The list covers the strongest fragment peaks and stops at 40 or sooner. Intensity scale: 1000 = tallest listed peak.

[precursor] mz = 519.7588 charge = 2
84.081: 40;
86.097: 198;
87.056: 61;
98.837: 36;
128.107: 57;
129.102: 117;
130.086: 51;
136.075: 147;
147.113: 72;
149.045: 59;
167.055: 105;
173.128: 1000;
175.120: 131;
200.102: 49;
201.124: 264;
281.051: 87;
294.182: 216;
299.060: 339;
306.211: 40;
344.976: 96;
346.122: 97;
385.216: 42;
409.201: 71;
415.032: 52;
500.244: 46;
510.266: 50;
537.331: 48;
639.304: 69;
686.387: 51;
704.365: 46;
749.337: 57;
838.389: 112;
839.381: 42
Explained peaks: {"147.11": "y1 +K", "294.18": "y2 +F", "409.20": "y3 +D", "639.30": "y5 +TE", "838.39": "y7 +AQ", "201.12": "b2 +SL", "129.10": "y1-18", "130.09": "y1-17", "749.34": "y6-18", "173.13": "a2", "200.10": "internal-AQ", "346.12": "internal-TED", "84.08": "imm. K-17", "86.10": "imm. L/I"}
Suggested sequence: SLAQTEDFK
Certainty: very high, 99%
Molecular formula: C45H71N11O17
Intensity explained: 61%
Cleavages seen: 5 of 8
Taxon: Streptococcus pneumoniae
Observed mass: 1037.503 Da
Order not shown by the fragments: S1-L2, A3-Q4, T5-E6

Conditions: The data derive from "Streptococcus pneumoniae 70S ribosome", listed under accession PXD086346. Species of origin: Streptococcus pneumoniae TIGR4. Recorded for this sample: strain: TIGR4; material: purified 70S ribosome; extract: in-gel trypsin digest, three gel slices. The proteins had been digested by trypsin. MS/MS acquired on Q Exactive HF.